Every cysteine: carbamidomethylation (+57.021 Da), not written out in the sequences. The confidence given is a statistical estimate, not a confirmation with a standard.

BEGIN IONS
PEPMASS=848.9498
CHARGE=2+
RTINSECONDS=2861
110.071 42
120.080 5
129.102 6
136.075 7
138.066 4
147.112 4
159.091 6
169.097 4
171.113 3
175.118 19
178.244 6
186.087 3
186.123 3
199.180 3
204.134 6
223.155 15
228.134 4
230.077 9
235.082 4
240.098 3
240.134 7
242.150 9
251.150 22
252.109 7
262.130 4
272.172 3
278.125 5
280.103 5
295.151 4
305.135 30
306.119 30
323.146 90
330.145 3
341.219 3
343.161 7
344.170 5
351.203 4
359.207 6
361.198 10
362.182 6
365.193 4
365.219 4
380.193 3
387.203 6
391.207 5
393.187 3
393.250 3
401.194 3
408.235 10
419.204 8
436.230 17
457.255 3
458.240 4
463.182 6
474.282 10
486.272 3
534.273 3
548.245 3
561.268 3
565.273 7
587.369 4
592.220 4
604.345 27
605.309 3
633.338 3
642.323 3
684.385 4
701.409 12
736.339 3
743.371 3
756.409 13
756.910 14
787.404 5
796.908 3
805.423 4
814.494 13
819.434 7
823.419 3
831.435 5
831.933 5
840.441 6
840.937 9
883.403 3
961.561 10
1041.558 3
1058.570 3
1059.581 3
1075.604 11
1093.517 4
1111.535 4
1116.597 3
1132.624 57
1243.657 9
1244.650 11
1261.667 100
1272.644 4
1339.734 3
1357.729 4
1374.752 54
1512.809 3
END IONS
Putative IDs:
1) ANHLEGNFLNILWR (confidence 99%)
Theoretical neutral mass: 1695.8845 Da
Bond coverage: 12 of 13
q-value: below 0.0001
Order taken from the database: A1-N2
Peak labels: {"imm. H": 110.071, "imm. F": 120.080, "imm. W": 159.091, "y1": 175.118, "b2": 186.087, "int. HL-CO": 223.155, "int. LN": 228.134, "int. HL": 251.150, "int. NH": 252.109, "a3": 295.151, "b3-H2O": 305.135, "b3-NH3": 306.119, "b3": 323.146, "int. LNI": 341.219, "y2-NH3": 344.170, "y2": 361.198, "int. HLE-H2O": 362.182, "int. NHL": 365.193, "int. HLE": 380.193, "a4": 408.235, "b4-NH3": 419.204, "b4": 436.230, "y3-NH3": 457.255, "y3": 474.282, "b5-NH3": 548.245, "b5": 565.273, "y4": 587.369, "y5-NH3": 684.385, "y5": 701.409, "b7": 736.339, "y12++": 756.409, "y12++ 13C": 756.910, "y6": 814.494, "p-NH3++": 840.441, "p-NH3++ 13C": 840.937, "b8": 883.403, "y7": 961.561, "y8-NH3": 1058.570, "y8-NH3 13C": 1059.581, "y8": 1075.604, "y9": 1132.624, "y10-H2O": 1243.657, "y10-NH3": 1244.650, "y10": 1261.667, "y11-NH3": 1357.729, "y11": 1374.752}

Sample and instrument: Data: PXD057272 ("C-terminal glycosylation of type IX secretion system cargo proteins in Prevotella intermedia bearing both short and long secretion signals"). Taxonomy: Prevotella intermedia ATCC 25611 = DSM 20706. Recorded for this sample: strain: ATCC 25611; medium: brain-heart infusion and tryptic soy broth with hemin, vitamin K and cysteine; time: 24 h growth. The sample was digested using trypsin. Which instrument? Orbitrap Fusion Lumos.